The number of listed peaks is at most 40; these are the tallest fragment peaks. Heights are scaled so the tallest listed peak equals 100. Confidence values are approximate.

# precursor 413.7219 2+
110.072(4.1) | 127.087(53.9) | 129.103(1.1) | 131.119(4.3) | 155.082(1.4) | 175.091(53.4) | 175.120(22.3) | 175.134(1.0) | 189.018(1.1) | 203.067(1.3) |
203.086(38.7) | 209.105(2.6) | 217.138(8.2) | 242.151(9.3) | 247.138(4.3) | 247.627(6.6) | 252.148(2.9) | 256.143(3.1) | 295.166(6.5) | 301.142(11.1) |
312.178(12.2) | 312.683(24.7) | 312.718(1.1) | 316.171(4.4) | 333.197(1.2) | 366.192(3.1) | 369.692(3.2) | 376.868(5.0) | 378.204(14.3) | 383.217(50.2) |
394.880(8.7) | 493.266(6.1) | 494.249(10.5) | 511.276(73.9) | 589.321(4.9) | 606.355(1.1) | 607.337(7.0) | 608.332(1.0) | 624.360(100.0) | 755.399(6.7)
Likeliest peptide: AMLQAHR
Confidence: firm, 99%
Modified residues: none
Chemical formula: C34H59N13O9S
Monoisotopic mass: 825.4279 Da
Precursor error: +1.6 ppm
Explained intensity: 79%
Cleavages seen: 6 of 6
Order not shown by the fragments: none
Peak identities: [(624.360, "y5"), (511.276, "y4"), (175.091, "a2"), (383.217, "y3"), (203.086, "b2"), (312.683, "y5++"), (175.120, "y1"), (378.204, "y6++"), (312.178, "y2"), (494.249, "y4-NH3"), (242.151, "internal LQ"), (607.337, "y5-NH3"), (755.399, "y6"), (247.627, "y4-NH3++"), (493.266, "y4-H2O"), (316.171, "b3"), (110.072, "immonium H"), (369.692, "y6-NH3++"), (366.192, "y3-NH3"), (256.143, "y4++"), (209.105, "internal AH")]

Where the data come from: organism=Homo sapiens. The technique used to fragment the peptides was HCD.